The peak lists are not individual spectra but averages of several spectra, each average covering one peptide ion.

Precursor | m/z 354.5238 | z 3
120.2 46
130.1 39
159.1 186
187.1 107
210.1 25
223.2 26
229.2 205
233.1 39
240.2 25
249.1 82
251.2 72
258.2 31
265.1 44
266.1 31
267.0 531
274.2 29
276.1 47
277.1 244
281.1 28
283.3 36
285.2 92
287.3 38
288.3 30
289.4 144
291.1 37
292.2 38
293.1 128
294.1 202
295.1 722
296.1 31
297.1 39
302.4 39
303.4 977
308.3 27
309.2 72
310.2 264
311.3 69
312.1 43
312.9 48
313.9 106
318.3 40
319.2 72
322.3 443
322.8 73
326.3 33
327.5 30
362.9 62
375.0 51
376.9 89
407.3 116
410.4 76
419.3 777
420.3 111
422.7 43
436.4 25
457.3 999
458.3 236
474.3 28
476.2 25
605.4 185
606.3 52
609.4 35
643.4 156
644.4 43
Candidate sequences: {"HIPAWFYK": 0.99}
Modifications: none
Formula: C55H72N12O10
Calculated monoisotopic mass: 1060.5494 Da
Matched intensity: 55%
From protein: Cytoplasmic alpha-amylase (amyA, P26612)
Protein positions: 239-246
Taxon: Escherichia coli
Order not fixed by the main ion series: H1-I2, P3-A4, Y7-K8
Peak annotations:
- 457.3: y3
- 303.4: b5^2
- 419.3: b4
- 322.3: y4^2
- 310.2: y2
- 229.2: y3^2
- 159.1: imm. W
- 605.4: b5
- 643.4: y4
- 293.1: y2-17
- 420.3: b4+i
- 376.9: b6^2
- 251.2: b2
- 606.3: b5+i
- 120.2: imm. F
- 644.4: y4+i
- 130.1: y1-17
- 292.2: y2-18
- 223.2: a2

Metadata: The specimen is from Escherichia coli. MS/MS fragmentation: CID. Fragments were measured at unit resolution, so match them within 0.5 m/z.